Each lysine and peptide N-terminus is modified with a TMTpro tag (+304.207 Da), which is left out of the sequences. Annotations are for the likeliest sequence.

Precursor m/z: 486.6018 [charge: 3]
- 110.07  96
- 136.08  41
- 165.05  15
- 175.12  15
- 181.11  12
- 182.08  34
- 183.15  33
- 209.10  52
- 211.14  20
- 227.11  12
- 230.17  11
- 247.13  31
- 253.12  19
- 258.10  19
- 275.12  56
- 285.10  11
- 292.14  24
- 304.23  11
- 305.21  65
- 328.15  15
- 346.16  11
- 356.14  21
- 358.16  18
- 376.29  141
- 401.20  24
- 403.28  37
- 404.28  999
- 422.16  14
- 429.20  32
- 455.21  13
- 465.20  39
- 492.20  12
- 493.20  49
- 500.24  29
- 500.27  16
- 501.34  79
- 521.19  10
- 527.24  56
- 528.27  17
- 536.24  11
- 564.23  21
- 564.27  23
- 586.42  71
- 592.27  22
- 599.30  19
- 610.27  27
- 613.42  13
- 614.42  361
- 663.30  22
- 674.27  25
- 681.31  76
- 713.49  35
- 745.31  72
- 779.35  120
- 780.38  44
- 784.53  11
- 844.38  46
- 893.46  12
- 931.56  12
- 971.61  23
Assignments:
110.07 → H immonium
136.08 → Y immonium
181.11 → int(HA-CO)
182.08 → y1
183.15 → int(PL-CO)
209.10 → int(HA)
211.14 → int(PL)
247.13 → int(HH-CO)
253.12 → y2
275.12 → int(HH)
285.10 → int(M[Oxidation]H)
305.21 → cleaved tag
346.16 → int(HHA)
356.14 → int(AM[Oxidation]H)
376.29 → a1
404.28 → b1
422.16 → int(M[Oxidation]HH)
455.21 → int(VAM[Oxidation]H)
493.20 → int(AM[Oxidation]HH)
501.34 → b2
527.24 → y4
586.42 → a3
610.27 → y5-CH4SO
614.42 → b3
674.27 → y5
681.31 → y6-CH4SO
713.49 → b4
745.31 → y6
780.38 → y7-CH4SO
784.53 → b5
844.38 → y7
893.46 → y8-CH4SO
931.56 → b6
Suggested sequence: VPLVAM[Oxidation]HHAY (99%)
Precursor error: +1.0 ppm
Backbone bonds with an ion: 8 of 9
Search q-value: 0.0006
Source protein: Sarcosine dehydrogenase, mitochondrial (Sardh, Q99LB7)
Taxon: Mus musculus
Precursor neutral mass: 1456.784 Da
Termini: one end was not made by the enzyme

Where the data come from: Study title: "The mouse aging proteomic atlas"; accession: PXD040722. The sample derives from Mus musculus. Experimental condition: strain: C57BL/6J; genotype: wild type; mixed in run: ages 6, 15, 24 and 30 months. The digest was prepared with trypsin. MS used: Orbitrap Fusion Lumos.